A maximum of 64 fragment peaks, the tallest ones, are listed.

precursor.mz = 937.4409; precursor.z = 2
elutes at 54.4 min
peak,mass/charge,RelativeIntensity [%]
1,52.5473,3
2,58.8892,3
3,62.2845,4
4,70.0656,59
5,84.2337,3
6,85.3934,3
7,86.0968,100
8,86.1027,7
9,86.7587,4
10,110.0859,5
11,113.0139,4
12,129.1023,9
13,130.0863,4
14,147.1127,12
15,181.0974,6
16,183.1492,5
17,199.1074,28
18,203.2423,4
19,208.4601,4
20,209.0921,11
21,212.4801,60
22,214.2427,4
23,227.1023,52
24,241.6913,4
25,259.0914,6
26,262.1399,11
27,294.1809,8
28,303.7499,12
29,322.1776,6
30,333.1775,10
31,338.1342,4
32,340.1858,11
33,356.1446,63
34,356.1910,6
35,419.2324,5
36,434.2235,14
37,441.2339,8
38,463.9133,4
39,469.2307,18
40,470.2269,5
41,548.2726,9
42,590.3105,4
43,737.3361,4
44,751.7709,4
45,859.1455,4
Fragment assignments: 86.0968 (imm(L/I)), 356.1446 (internal PEE), 70.0656 (imm(P)), 227.1023 (b2), 199.1074 (a2), 469.2307 (internal LPEE), 434.2235 (y4), 147.1127 (y1), 209.0921 (b2-18), 262.1399 (y2), 340.1858 (b3), 333.1775 (y3), 129.1023 (y1-18), 548.2726 (b5-18), 322.1776 (b3-18), 259.0914 (internal EE), 419.2324 (b4-18), 130.0863 (y1-17), 338.1342 (internal PEE-18)
Plausible peptides: {"EPLPEEIGAEM(ox)DLTADK": "90%"}
Modifications: oxidation on M11; Calculated mass: 1872.8663 Da; Precursor mass error: +0.5 ppm; Intensity explained: 70%; Bond coverage: 6 of 16; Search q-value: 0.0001; From protein: RNA polymerase sigma factor SigA (sigA, A0A3F3GWJ7); Position in protein: 292-308; Taxon: Fructobacillus tropaeoli; Observed mass: 1872.867 Da; Order taken from the database: E1-P2, P4-L13

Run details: The sample under study is from Fructobacillus tropaeoli. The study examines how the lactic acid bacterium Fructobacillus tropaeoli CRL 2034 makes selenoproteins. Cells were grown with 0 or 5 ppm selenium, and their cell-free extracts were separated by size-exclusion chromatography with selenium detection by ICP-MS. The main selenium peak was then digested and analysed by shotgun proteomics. Sample details: strain: CRL 2034; material: cell-free extract; medium: MRSf; time: 24 h growth; extract: size-exclusion chromatography selenium peak fraction, trypsin digest. Digestion of the proteins employed trypsin. Fragmentation: HCD; instrument: Q Exactive HF.